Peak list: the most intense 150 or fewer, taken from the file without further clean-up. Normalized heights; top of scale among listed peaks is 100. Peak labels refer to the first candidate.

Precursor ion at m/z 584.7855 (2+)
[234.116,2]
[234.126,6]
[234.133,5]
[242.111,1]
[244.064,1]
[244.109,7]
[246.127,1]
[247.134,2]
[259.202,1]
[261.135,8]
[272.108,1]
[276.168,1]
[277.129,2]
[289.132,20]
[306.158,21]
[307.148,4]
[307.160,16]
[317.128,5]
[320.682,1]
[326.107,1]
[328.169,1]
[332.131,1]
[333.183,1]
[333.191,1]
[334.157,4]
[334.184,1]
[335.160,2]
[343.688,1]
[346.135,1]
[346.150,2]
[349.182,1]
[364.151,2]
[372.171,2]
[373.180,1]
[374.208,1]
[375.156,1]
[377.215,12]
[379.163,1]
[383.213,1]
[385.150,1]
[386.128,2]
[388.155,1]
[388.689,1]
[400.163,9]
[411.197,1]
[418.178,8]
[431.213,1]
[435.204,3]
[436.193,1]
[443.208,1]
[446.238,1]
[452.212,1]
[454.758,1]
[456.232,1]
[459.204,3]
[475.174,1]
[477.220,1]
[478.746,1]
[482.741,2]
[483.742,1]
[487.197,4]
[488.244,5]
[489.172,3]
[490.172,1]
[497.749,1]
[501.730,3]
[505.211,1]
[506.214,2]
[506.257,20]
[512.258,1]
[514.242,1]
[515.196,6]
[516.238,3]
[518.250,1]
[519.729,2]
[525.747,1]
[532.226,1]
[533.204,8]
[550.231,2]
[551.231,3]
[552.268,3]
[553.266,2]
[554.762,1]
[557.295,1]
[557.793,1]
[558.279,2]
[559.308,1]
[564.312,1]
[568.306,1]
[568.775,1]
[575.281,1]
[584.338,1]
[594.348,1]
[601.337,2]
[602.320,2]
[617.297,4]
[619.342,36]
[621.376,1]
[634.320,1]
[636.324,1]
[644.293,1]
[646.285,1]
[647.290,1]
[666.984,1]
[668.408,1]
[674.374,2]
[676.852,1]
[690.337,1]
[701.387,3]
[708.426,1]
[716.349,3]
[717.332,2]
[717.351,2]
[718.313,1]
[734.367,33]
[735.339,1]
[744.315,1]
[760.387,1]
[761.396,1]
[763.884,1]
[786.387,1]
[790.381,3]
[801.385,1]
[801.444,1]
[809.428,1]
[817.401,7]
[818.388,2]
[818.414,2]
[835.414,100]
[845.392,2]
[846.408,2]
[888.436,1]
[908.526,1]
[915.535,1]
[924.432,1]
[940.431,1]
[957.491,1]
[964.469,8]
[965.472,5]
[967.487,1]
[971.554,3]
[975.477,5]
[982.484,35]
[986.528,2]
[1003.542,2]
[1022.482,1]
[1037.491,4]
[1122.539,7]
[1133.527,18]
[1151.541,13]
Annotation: 276.168 y2, 377.215 y3, 506.257 y4, 619.342 y5, 734.367 y6, 835.414 y7, 982.484 y8, 334.157 b2, 435.204 b3, 550.231 b4, 488.244 y4-H2O, 601.337 y5-H2O, 602.320 y5-NH3, 817.401 y7-H2O, 818.388 y7-NH3, 964.469 y8-H2O, 482.741 y8-H2O(2+), 532.226 b4-H2O, 306.158 a2, 364.151 int. FTD, 335.160 b2 iso1, 965.472 y8-H2O iso1
Rank 1: WFTDLETTR
Certainty: 99%
Monoisotopic mass: 1167.5560 Da
Precursor error: +0.3 ppm
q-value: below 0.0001
Observed mass: 1167.556 Da
Residues the ladder does not order: T8-R9

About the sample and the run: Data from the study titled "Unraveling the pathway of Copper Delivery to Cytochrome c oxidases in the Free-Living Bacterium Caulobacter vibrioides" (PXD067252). Derived from Caulobacter vibrioides NA1000. Experimental condition: strain: NA1000; material: whole cells. Digestion was done with trypsin. Which instrument? timsTOF Pro.